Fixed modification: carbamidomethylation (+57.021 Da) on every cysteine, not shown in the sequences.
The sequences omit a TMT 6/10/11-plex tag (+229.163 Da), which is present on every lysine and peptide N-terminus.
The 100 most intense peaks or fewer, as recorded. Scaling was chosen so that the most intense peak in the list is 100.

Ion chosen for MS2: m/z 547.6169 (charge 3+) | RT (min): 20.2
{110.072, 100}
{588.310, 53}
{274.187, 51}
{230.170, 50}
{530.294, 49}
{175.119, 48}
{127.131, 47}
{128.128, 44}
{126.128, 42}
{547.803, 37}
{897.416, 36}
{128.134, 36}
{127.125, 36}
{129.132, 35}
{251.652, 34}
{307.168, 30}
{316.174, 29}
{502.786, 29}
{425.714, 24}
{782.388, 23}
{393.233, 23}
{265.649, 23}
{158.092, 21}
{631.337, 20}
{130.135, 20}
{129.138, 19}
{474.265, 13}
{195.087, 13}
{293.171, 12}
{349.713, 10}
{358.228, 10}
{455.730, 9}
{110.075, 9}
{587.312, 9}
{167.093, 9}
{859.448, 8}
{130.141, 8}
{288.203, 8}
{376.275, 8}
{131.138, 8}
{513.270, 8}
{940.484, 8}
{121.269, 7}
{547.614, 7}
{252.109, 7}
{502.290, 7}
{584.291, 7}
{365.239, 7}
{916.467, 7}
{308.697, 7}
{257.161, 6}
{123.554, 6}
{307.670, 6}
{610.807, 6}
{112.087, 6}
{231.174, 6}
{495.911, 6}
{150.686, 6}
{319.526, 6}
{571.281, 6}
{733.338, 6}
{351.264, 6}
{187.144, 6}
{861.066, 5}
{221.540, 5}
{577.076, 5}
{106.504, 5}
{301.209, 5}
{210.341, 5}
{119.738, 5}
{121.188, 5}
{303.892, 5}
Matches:
* YHTIN[+0.9840]GHNAEVR, probability 99%
Modifications: deamidation on N5
Formula: C68[13C]4H110N21[15N]O22
Calculated monoisotopic mass: 1639.8270 Da
Precursor mass error: +1.2 ppm
Bond coverage: 10 of 11
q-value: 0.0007
Precursor neutral mass: 1639.829 Da
Residues the ladder does not order: A9-E10
Peak identities: {"175.119": "y1 +R", "274.187": "y2 +V", "474.265": "y4 +AE", "588.310": "y5 +N", "782.388": "y7 +GH", "897.416": "y8 +N[+0.9840]", "393.233": "b1 +Y", "530.294": "b2 +H", "265.649": "b2 2+", "631.337": "b3 +T", "316.174": "b3 2+", "859.448": "b5 +IN[+0.9840]", "916.467": "b6 +G", "584.291": "b8 2+ +HN", "158.092": "y1-NH3", "257.161": "y2-NH3", "571.281": "y5-NH3", "307.168": "b3-H2O 2+", "610.807": "b9-H2O 2+", "365.239": "a1", "547.614": "precursor 3+", "167.093": "int. GH-CO", "195.087": "int. GH", "252.109": "int. HN", "110.072": "imm. H", "112.087": "imm. R-NH3", "230.170": "tag ion", "126.128": "reporter", "127.125": "reporter", "127.131": "reporter", "128.128": "reporter", "128.134": "reporter", "129.132": "reporter", "129.138": "reporter", "130.135": "reporter", "130.141": "reporter", "131.138": "reporter", "231.174": "tag ion 13C", "307.670": "b3-H2O 2+ 13C"}

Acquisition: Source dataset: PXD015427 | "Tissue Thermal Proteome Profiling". organism=Rattus norvegicus. Proteins were subjected to digestion with trypsin. The peptide ions were fragmented by HCD; the mass spectrometer was Q Exactive.